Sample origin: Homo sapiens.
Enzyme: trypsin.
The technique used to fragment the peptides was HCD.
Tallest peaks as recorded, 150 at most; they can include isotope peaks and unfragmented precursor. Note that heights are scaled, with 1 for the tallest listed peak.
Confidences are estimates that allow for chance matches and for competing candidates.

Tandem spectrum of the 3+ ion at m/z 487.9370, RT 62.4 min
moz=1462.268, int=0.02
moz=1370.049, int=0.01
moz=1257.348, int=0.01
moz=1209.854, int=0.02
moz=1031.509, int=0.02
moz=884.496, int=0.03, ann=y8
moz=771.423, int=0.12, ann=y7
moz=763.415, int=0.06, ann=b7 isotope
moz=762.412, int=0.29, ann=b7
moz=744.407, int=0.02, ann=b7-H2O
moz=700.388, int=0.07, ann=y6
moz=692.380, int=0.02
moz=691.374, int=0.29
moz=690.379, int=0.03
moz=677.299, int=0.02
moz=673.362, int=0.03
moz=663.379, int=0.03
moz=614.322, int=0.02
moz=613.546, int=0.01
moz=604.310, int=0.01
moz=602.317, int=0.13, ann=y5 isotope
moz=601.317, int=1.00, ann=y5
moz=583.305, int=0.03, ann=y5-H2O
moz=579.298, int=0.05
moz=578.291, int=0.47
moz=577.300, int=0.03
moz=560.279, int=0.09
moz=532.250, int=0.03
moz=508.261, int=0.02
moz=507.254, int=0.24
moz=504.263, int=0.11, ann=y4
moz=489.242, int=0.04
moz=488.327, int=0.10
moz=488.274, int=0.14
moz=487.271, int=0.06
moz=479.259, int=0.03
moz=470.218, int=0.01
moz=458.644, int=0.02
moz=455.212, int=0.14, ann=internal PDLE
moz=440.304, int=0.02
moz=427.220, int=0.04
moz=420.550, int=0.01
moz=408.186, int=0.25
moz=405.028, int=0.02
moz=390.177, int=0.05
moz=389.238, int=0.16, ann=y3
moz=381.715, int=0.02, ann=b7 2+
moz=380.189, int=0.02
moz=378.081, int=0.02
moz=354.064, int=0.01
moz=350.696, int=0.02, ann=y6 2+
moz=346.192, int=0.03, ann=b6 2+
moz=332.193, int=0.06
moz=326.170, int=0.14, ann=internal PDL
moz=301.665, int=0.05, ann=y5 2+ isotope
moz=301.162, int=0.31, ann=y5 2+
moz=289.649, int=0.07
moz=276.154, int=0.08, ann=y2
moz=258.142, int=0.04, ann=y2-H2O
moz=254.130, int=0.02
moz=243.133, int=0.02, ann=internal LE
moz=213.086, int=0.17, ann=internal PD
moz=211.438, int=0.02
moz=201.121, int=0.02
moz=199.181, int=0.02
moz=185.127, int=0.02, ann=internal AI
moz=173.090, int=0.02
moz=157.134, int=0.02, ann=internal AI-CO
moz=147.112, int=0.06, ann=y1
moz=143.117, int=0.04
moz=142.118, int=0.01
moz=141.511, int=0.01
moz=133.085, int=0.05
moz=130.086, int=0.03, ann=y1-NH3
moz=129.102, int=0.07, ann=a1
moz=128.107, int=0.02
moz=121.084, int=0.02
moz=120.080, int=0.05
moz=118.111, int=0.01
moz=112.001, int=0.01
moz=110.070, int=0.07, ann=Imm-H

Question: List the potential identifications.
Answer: [Carbamyl]-LNHVAIAVPDLEK
Match confidence: probable

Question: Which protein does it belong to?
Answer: Methylmalonyl-CoA epimerase, mitochondrial (MCEE, Q96PE7), residues 48 to 60.

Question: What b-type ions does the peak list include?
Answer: b6 and b7.

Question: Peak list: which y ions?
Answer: y1, y2, y3, y4, y5, y6, y7 and y8.